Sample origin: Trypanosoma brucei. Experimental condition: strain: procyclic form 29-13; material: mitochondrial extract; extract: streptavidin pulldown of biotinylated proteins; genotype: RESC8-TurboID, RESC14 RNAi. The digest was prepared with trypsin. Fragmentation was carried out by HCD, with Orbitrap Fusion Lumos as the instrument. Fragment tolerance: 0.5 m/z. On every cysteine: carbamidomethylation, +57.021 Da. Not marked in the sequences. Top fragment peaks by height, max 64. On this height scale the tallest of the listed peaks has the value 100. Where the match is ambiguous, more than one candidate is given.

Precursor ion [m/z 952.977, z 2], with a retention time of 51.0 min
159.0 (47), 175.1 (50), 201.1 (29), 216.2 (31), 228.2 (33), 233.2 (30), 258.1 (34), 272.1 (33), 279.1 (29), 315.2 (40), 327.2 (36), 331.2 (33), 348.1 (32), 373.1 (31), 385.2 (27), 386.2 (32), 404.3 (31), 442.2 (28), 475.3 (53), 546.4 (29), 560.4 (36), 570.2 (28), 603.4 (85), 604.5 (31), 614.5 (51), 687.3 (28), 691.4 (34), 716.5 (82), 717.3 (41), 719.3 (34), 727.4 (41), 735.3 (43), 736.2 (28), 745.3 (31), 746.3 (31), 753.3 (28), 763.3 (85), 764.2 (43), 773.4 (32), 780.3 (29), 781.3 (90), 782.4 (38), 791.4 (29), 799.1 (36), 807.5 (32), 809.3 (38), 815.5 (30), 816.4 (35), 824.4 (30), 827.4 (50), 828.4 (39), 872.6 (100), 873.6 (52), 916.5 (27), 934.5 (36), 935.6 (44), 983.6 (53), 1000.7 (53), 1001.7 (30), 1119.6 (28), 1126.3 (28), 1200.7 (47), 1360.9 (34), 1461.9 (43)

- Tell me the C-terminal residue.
  Lysine (K)

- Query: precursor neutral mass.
  1903.939 Da [(m/z − 1.00728) × 2].

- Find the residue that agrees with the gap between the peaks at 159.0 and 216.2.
  The interval measures 57.2 and matches glycine (G), residue mass 57.0.

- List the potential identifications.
  ASGVETCSIQGVLGAAEQK (99%)

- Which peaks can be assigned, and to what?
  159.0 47 b2
175.1 50 n/a
201.1 29 n/a
216.2 31 b3
228.2 33 n/a
233.2 30 n/a
258.1 34 n/a
272.1 33 n/a
279.1 29 n/a
315.2 40 b4
327.2 36 n/a
331.2 33 n/a
348.1 32 n/a
373.1 31 n/a
385.2 27 n/a
386.2 32 n/a
404.3 31 y3
442.2 28 n/a
475.3 53 y4
546.4 29 y5
560.4 36 n/a
570.2 28 n/a
603.4 85 y6
604.5 31 y6 M+1
614.5 51 n/a
687.3 28 b7-H2O
691.4 34 n/a
716.5 82 y7
717.3 41 y7 M+1
719.3 34 n/a
727.4 41 n/a
735.3 43 n/a
736.2 28 n/a
745.3 31 n/a
746.3 31 n/a
753.3 28 n/a
763.3 85 n/a
764.2 43 n/a
773.4 32 n/a
780.3 29 n/a
781.3 90 n/a
782.4 38 n/a
791.4 29 n/a
799.1 36 n/a
807.5 32 n/a
809.3 38 n/a
815.5 30 y8
816.4 35 n/a
824.4 30 n/a
827.4 50 n/a
828.4 39 n/a
872.6 100 y9
873.6 52 y9 M+1
916.5 27 n/a
934.5 36 n/a
935.6 44 n/a
983.6 53 n/a
1000.7 53 y10
1001.7 30 y10 M+1
1119.6 28 n/a
1126.3 28 n/a
1200.7 47 y12
1360.9 34 y13
1461.9 43 y14